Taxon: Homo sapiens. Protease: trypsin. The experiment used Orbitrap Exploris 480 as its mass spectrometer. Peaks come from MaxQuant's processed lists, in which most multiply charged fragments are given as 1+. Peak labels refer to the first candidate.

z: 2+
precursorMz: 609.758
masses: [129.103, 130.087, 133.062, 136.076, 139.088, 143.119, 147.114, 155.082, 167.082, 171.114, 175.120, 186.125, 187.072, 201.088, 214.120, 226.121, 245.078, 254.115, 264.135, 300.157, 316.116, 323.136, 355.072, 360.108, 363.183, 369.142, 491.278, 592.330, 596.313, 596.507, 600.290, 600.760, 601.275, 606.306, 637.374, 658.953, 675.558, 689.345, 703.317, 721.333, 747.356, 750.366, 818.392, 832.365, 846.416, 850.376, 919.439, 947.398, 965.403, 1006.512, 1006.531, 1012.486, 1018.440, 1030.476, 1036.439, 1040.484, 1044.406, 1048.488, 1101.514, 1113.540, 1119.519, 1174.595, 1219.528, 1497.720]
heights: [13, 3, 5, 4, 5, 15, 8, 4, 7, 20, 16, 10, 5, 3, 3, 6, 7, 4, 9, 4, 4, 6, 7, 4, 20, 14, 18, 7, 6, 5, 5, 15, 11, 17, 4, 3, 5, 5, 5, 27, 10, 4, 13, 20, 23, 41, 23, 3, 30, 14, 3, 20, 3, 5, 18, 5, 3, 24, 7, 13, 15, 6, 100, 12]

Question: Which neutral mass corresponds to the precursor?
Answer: By the relation M = (m/z − 1.00728) × 2, M is 1217.501 Da.

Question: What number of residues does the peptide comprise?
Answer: The peptide is 11 residues long.

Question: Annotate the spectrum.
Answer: 155.082: a2 | 175.120: y1 | 226.121: a3 | 254.115: b3 | 316.116: int. ADE | 360.108: int. DED | 363.183: y3 | 369.142: b4 | 491.278: y4 | 600.760: parent-H2O^2 | 606.306: y5 | 703.317: y6-H2O | 721.333: y6 | 832.365: y7-H2O | 850.376: y7 | 947.398: y8-H2O | 965.403: y8 | 1018.440: y9-H2O | 1036.439: y9 | 1044.406: b10

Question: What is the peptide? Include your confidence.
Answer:
- [-17.0265]-QAADEDDKGMR (0.99)

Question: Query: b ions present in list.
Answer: b3, b4 and b10.

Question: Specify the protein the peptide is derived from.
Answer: Protein PRRC2A (PRRC2A, P48634), residues 812 to 822.

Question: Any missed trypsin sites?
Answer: Cleavage was missed after K8, for a total of 1.

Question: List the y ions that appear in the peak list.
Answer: y1, y3, y4, y5, y6, y7, y8 and y9.